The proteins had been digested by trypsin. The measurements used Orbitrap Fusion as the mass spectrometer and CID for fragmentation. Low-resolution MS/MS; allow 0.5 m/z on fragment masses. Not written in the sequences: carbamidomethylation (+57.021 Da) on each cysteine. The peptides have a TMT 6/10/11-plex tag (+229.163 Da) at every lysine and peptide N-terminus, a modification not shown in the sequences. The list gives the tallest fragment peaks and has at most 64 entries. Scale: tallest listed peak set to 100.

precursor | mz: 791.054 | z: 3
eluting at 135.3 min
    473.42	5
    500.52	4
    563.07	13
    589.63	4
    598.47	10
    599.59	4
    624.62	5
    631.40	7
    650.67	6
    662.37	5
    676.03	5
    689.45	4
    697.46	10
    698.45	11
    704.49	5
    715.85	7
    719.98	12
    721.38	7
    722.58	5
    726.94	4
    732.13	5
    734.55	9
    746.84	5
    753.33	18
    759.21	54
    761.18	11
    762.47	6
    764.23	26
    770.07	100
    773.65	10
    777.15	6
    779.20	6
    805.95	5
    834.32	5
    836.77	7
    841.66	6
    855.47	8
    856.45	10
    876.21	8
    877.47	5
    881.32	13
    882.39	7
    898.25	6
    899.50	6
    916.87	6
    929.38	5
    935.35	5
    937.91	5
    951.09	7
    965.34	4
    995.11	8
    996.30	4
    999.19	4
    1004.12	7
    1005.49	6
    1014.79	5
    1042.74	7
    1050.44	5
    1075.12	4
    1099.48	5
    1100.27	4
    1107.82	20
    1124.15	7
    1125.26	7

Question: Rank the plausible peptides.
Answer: {"YEQACNEFTTHVM(+15.99)NLLR": "99%"}

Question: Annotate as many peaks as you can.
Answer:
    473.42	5 unknown
    500.52	4 unknown
    563.07	13 unknown
    589.63	4 unknown
    598.47	10 unknown
    599.59	4 unknown
    624.62	5 unknown
    631.40	7 unknown
    650.67	6 unknown
    662.37	5 y5
    676.03	5 unknown
    689.45	4 unknown
    697.46	10 unknown
    698.45	11 unknown
    704.49	5 unknown
    715.85	7 unknown
    719.98	12 unknown
    721.38	7 b4
    722.58	5 unknown
    726.94	4 unknown
    732.13	5 unknown
    734.55	9 unknown
    746.84	5 unknown
    753.33	18 unknown
    759.21	54 unknown
    761.18	11 y6
    762.47	6 unknown
    764.23	26 unknown
    770.07	100 unknown
    773.65	10 unknown
    777.15	6 unknown
    779.20	6 unknown
    805.95	5 unknown
    834.32	5 unknown
    836.77	7 unknown
    841.66	6 unknown
    855.47	8 unknown
    856.45	10 unknown
    876.21	8 unknown
    877.47	5 unknown
    881.32	13 b5 or y7-NH3
    882.39	7 unknown
    898.25	6 unknown
    899.50	6 unknown
    916.87	6 unknown
    929.38	5 unknown
    935.35	5 unknown
    937.91	5 unknown
    951.09	7 unknown
    965.34	4 unknown
    995.11	8 unknown
    996.30	4 unknown
    999.19	4 unknown
    1004.12	7 unknown
    1005.49	6 unknown
    1014.79	5 unknown
    1042.74	7 unknown
    1050.44	5 unknown
    1075.12	4 unknown
    1099.48	5 unknown
    1100.27	4 unknown
    1107.82	20 unknown
    1124.15	7 unknown
    1125.26	7 unknown

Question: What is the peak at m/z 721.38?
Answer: m/z 721.38 is labelled b4, which refers to the first 4 residues (YEQA), charge 1+.

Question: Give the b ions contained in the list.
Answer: b4.

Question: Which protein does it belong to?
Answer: Pre-B-cell leukemia transcription factor 1 (PBX1, P40424), residues 168 to 184; it is shared, with other genes numbering 2.